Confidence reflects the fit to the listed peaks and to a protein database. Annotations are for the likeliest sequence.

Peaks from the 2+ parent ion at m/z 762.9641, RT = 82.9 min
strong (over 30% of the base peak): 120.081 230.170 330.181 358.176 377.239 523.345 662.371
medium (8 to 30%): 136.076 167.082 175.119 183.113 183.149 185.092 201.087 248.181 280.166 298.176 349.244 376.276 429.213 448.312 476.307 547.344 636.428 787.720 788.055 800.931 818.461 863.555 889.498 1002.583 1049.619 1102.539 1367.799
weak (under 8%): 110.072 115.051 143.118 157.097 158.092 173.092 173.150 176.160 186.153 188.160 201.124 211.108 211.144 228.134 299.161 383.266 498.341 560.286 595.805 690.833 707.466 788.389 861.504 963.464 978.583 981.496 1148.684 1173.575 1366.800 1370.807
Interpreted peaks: 120.08 [Imm-F], 157.10 [int. VG], 228.13 [int. VGA], 230.17 [intact tag], 349.24 [a1+], 376.28 [y1+], 377.24 [b1+], 448.31 [a2+], 476.31 [b2+], 523.35 [y2+], 547.34 [b3+], 636.43 [y3+], 662.37 [b4+], 707.47 [y4+], 818.46 [b6+], 861.50 [a7+], 863.56 [y6+], 889.50 [b7+], 978.58 [y7+], 1002.58 [b8+], 1049.62 [y8+], 1148.68 [y9+]
Interpretation: [TMT6plex]-FVADVGAIFK[TMT6plex]
P(correct): 99%
Other possibilities: none found
PTMs: a TMT 6/10/11-plex tag on the N-terminus and a TMT 6/10/11-plex tag on K10
Monoisotopic mass: 1523.9117 Da
Mass error: +1.2 ppm
Matched intensity: 55%
Bonds covered: 8 of 9
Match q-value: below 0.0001
Organism: Synechococcus elongatus
Measured neutral mass: 1523.914 Da
Order not fixed by the main ion series: V5-G6

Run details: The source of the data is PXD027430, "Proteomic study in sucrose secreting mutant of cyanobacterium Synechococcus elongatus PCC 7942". Source organism: Synechococcus elongatus PCC 7942 = FACHB-805. Protein pellets digested with trypsin in ammonium bicarbonate/trifluoroethanol after TCEP/iodoacetamide; C18 StageTip cleanup; TMT labelling, pooled, SepPak cleanup; nanoLC C18 125 min gradient; Q Exactive HF-X, top-10 HCD. Conditions of this sample: strain: PCC 7942. Proteins were digested with trypsin.